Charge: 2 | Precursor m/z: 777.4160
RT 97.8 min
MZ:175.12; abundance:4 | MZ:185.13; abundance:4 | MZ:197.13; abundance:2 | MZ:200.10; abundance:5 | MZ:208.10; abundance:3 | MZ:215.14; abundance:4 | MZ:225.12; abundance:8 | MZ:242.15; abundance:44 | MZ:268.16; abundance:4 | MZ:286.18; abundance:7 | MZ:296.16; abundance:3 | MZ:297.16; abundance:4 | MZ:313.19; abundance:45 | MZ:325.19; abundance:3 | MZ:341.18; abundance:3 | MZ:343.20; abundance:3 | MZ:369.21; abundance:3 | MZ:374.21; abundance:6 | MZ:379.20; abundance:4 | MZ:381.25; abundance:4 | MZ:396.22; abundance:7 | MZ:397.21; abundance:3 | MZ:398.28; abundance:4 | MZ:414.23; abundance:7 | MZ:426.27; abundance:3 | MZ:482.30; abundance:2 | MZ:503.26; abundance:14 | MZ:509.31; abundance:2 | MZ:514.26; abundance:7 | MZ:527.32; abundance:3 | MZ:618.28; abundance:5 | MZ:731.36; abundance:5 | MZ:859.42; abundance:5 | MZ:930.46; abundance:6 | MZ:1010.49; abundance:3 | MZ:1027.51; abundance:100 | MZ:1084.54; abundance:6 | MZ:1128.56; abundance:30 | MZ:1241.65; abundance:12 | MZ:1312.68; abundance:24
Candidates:
  LQALTPAQLDEAQR - confident
PTMs: none; Elemental formula: C66H112N20O23; Calculated monoisotopic mass: 1552.8209 Da; Mass error: -2.2 ppm; Share of listed intensity explained: 90%; Source protein: LPS-assembly lipoprotein LptE (lptE, Q9HX32); Protein positions: 156-169; Protein's organism: Pseudomonas aeruginosa; Neutral mass: 1552.817 Da
Ion assignments: 175.12 is y1; 374.21 is y3; 503.26 is y4; 618.28 is y5; 731.36 is y6; 859.42 is y7; 930.46 is y8; 1027.51 is y9; 514.26 is y9++; 1128.56 is y10; 1241.65 is y11; 1312.68 is y12; 242.15 is b2; 313.19 is b3; 426.27 is b4; 527.32 is b5; 1010.49 is y9-NH3; 225.12 is b2-NH3; 296.16 is b3-NH3; 509.31 is b5-H2O; 398.28 is a4; 185.13 is int(AL); 197.13 is int(LT-H2O); 200.10 is int(QA); 215.14 is int(LT); 268.16 is int(ALT-H2O); 286.18 is int(ALT); 297.16 is int(PAQ); 414.23 is int(QALT)

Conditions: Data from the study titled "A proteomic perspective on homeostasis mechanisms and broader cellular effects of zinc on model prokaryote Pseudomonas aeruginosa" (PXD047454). The material is from Pseudomonas aeruginosa PAO1. Sample details: material: cells; medium: M9 minimal medium; time: 16 h (mid-log phase). Proteolysis: trypsin. The measurements were made on Q Exactive.